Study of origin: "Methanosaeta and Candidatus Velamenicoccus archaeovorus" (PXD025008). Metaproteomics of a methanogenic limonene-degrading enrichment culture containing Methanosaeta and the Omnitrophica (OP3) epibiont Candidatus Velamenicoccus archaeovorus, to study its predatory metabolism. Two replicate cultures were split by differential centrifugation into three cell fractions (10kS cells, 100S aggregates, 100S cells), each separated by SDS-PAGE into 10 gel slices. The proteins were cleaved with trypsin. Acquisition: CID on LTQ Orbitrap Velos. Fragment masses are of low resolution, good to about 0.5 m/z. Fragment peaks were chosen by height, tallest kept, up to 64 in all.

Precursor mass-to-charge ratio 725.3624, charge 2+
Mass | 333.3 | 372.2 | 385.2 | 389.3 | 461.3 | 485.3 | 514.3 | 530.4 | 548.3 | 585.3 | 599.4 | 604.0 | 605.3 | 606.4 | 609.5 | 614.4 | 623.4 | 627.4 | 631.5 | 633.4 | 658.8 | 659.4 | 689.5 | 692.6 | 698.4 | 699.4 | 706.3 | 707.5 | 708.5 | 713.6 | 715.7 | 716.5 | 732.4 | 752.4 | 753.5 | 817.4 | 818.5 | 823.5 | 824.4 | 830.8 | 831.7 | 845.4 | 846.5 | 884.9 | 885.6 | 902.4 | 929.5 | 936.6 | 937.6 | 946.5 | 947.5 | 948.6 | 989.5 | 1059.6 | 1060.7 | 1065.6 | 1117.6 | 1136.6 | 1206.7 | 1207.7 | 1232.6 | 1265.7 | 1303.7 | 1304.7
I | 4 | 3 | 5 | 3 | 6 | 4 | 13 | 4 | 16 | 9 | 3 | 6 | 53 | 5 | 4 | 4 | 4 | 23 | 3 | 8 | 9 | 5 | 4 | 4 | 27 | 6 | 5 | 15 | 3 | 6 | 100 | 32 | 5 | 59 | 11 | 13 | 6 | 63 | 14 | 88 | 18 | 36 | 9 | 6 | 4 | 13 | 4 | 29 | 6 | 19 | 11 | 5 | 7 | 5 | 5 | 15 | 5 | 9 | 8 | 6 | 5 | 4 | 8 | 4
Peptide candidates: {"IAEAEIAFGSQDAK": "99%"}
Backbone bonds with an ion: 12 of 13
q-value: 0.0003
Precursor neutral mass: 1448.710 Da
Order not fixed by the main ion series: I1-A2
Labelled peaks: 333.3 y3, 385.2 b4, 461.3 y4, 514.3 b5, 548.3 y5, 599.4 a6, 605.3 y6, 606.4 y6 13C, 627.4 b6, 633.4 y12++, 698.4 b7, 699.4 b7 13C, 752.4 y7, 753.5 y7 13C, 823.5 y8, 824.4 y8 13C, 845.4 b8, 846.5 b8 13C, 902.4 b9, 936.6 y9, 937.6 y9 13C, 989.5 b10, 1065.6 y10, 1117.6 b11, 1136.6 y11, 1232.6 b12, 1265.7 y12, 1303.7 b13, 1304.7 b13 13C